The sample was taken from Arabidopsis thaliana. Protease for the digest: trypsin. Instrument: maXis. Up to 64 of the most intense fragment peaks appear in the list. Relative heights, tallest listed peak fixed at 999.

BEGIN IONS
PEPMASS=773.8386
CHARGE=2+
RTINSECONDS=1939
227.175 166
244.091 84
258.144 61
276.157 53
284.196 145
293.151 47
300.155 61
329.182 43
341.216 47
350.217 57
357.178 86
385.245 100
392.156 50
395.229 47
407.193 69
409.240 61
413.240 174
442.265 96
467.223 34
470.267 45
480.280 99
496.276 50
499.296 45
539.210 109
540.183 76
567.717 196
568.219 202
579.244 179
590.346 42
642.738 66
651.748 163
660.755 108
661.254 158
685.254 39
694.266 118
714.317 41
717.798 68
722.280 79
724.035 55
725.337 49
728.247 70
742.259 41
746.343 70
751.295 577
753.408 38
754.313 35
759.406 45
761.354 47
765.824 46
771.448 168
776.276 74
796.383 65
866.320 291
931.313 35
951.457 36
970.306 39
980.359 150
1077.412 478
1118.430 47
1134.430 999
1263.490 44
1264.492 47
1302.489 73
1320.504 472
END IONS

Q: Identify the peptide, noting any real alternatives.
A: {"LLGEGPNDGDGDMEK": "very high"}

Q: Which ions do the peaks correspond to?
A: y2 (276.157) | y3 (407.193) | y5 (579.244) | y6 (694.266) | y7 (751.295) | y8 (866.320) | y9 (980.359) | y10 (1077.412) | y10^2 (539.210) | y11 (1134.430) | y11^2 (567.717) | y12 (1263.490) | y13 (1320.504) | y13^2 (660.755) | b2 (227.175) | b3 (284.196) | b4 (413.240) | b5 (470.267) | b8 (796.383) | y2-H2O (258.144) | y13-H2O (1302.489) | y13-H2O^2 (651.748) | b4-H2O (395.229) | a4 (385.245) | a5 (442.265) | internal GEG (244.091) | internal LGE (300.155) | internal LGEG (357.178) | y11^2 M+1 (568.219) | y13^2 M+1 (661.254) | y12 M+1 (1264.492)

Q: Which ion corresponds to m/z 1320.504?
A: The m/z 1320.504 peak is y13, meaning the last 13 residues (GEGPNDGDGDMEK), charge 1+.

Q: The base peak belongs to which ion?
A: The peak at m/z 1134.430 is y11: the last 11 residues (GPNDGDGDMEK), charge 1+.

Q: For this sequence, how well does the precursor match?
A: +0.6 ppm, based on a calculated m/z of 773.8381.